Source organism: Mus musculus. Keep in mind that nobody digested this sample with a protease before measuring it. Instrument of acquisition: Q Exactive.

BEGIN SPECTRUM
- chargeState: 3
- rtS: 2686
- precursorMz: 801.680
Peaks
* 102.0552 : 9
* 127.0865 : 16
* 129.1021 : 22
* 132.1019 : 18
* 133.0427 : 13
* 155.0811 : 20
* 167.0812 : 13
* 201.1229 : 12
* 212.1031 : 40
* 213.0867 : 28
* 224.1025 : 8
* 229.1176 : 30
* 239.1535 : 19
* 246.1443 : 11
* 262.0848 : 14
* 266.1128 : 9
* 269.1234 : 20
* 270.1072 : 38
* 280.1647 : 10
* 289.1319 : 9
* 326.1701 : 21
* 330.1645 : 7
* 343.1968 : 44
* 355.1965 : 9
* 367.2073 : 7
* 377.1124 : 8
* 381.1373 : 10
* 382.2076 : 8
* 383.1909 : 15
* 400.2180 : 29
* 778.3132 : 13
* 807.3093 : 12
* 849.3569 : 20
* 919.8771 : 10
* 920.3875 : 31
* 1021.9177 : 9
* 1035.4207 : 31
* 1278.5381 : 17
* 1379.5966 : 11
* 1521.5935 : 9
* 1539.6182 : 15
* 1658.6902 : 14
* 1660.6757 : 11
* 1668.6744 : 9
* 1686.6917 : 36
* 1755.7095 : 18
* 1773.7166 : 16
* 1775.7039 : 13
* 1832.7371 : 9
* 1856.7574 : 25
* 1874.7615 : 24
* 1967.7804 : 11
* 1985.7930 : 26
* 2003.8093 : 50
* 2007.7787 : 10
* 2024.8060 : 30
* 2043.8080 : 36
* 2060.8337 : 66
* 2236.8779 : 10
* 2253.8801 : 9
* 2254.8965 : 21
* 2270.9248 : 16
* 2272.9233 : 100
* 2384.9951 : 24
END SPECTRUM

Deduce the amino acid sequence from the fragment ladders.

The neutral mass of the precursor (m/z 801.680, 3+) is 2402.018 Da.

For the y series, read from the C-terminus and start from water plus a proton (19.018):
y1 132.1019: +113.0841 = L/I
y2 246.1443: +114.0424 = N
y3 343.1968: +97.0525 = P
y4 400.2180: +57.0212 = G
From the last y ion to the whole peptide (MH+): 2002.81 = an open gap

b ions read from the N-terminal end; the starting point is a proton (1.007):
b2 229.1176: +228.1103 = a gap that could be D + L/I, or E + V, or M + P
b3 330.1645: +101.0469 = T
b? 778.3132: +448.1487 = an open gap
b? 849.3569: +71.0437 = A
b? 920.3875: +71.0306 = A
b? 1035.4207: +115.0332 = D
b? 1278.5381: +243.1174 = a gap that could be D + K, or G + W, or R + S
b? 1379.5966: +101.0585 = T
b? 1539.6182: +160.0216 = C(+57.02)
b? 1686.6917: +147.0735 = F
b? 1773.7166: +87.0249 = S
b? 1874.7615: +101.0449 = T
b? 2003.8093: +129.0478 = E
b? 2060.8337: +57.0244 = G
What remains between the final b ion and the whole peptide (MH+, less water)? 324.18 = an open gap

Result: [gap 228.1103]T[gap 448.1487]AAD[gap 243.1174]TC[Carbamidomethyl]FSTEGPNL, incomplete where a mass is shown. L is written for L/I.

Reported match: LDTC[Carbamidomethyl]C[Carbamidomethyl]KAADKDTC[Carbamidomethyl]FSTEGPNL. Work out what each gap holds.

LD weighs 228.111, for the gap of 228.1103.
C[Carbamidomethyl]C[Carbamidomethyl]K weighs 448.156, for the gap of 448.1487.
KD weighs 243.122, for the gap of 243.1174.
Calculated mass 2402.019 Da; observed 2402.018 Da.

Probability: 0.99
Labelled peaks: 2272.9233 [y20-NH3+], 2060.8337 [b18+], 2003.8093 [b17+], 343.1968 [y3+], 212.1031 [internal-PN], 1686.6917 [b14+], 2043.8080 [b18-NH3+], 920.3875 [b8+], 1035.4207 [b9+], 229.1176 [b2+], 400.2180 [y4+], 1985.7930 [b17-H2O+], 1856.7574 [b16-H2O+], 1874.7615 [b16+], 326.1701 [y3-NH3+], 2254.8965 [b20-NH3+], 849.3569 [b7+], 269.1234 [internal-GPN], 155.0811 [internal-GP], 1755.7095 [b15-H2O+], 132.1019 [y1+], 1278.5381 [b11+], 127.0865 [internal-GP-CO], 1773.7166 [b15+], 383.1909 [y4-NH3+], 1539.6182 [b13+], 1658.6902 [a14+], 262.0848 [internal-TC[Carbamidomethyl]], 778.3132 [b6+], 133.0427 [Imm-C(cam)], 201.1229 [a2+], 246.1443 [y2+], 1379.5966 [b12+], 1021.9177 [b18-H2O++], 1668.6744 [b14-H2O+], 102.0552 [Imm-E], 289.1319 [internal-C[Carbamidomethyl]K], 1521.5935 [b13-H2O+], 377.1124 [internal-DTC[Carbamidomethyl]], 382.2076 [y4-H2O+], 330.1645 [b3+]